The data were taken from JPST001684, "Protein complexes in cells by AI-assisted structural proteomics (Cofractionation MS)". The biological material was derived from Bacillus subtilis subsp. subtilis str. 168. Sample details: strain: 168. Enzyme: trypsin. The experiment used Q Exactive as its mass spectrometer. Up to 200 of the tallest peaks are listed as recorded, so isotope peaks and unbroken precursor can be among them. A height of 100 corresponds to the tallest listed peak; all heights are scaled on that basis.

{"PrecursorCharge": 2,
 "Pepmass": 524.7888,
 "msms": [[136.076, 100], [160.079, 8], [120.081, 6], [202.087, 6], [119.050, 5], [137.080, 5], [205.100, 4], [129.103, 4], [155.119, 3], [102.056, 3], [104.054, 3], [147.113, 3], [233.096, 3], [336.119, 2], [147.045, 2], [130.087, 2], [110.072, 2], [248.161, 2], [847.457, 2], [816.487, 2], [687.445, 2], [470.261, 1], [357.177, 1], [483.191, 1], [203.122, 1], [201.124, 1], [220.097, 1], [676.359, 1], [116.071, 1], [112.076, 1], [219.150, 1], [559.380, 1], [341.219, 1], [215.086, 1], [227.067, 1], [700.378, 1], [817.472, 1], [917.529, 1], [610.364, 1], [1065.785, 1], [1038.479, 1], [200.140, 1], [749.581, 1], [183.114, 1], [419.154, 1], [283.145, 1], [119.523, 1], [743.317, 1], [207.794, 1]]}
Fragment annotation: nothing assigned
Top hit: no confident match